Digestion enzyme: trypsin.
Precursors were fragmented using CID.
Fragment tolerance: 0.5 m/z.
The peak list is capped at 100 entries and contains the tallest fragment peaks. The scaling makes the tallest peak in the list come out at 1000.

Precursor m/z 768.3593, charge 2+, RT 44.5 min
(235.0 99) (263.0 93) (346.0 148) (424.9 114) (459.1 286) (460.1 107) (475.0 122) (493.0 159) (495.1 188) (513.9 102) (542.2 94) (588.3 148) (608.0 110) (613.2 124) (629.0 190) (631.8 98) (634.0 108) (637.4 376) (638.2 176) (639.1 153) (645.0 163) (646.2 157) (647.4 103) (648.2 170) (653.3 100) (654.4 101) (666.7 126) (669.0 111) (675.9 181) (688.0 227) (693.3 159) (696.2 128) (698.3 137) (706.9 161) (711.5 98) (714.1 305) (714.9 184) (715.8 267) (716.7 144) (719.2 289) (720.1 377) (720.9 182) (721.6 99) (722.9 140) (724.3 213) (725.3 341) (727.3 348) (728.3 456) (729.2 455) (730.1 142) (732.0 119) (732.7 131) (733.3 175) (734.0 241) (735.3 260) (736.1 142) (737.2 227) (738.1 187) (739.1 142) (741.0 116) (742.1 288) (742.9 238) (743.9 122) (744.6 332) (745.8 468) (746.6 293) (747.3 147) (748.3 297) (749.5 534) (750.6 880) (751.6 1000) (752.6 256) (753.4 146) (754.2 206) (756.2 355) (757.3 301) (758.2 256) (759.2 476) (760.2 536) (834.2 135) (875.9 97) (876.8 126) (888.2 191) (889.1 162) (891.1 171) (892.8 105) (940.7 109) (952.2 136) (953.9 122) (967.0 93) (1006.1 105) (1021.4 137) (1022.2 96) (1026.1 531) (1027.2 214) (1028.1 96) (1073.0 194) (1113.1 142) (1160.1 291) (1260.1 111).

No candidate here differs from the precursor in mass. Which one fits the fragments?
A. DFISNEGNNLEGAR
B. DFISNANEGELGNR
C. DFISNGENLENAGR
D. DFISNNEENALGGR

B, that is, DFISNANEGELGNR.

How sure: very strong
What each peak is:
235.0  a2
263.0  b2
346.0  y3
459.1  y4
460.1  y4+i
588.3  y5
637.4  y12²⁺
648.2  b6
759.2  precursor-H2O²⁺
760.2  precursor-NH3²⁺